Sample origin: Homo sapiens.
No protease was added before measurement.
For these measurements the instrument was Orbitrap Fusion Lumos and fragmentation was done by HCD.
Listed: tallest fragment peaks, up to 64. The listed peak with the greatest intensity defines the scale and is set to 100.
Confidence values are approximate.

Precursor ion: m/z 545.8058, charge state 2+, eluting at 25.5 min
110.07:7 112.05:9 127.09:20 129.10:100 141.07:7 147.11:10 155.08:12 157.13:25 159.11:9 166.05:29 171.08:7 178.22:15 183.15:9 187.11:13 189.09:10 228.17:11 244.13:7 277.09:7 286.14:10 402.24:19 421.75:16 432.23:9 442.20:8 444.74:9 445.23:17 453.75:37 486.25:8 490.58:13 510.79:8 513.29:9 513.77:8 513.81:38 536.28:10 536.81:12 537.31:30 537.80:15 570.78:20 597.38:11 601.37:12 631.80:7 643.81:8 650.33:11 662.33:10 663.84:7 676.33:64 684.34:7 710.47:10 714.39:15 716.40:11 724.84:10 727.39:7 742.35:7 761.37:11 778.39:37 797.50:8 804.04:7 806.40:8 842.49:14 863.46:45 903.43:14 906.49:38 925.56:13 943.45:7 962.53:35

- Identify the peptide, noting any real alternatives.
  ALKQRISQM[+15.9949]
Probability: 99%

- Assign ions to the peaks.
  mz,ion
166.05,y1
650.33,y5
778.39,y6
906.49,y7
453.75,y7^2+
597.38,b5
710.47,b6
797.50,b7
925.56,b8
277.09,y2-17
714.39,y6-64
761.37,y6-17
842.49,y7-64
421.75,y7-64^2+
444.74,y7-18^2+
445.23,y7-17^2+
157.13,a2
513.81,parent-64^2+
Further peaks fit a co-eluting peptide: KVFDAKPSAK, 2+, precursor 545.82. Ions: y1 147.11, b2 228.17, y4 402.24, y6 601.37, y7 716.40, y8 863.46, y9 962.53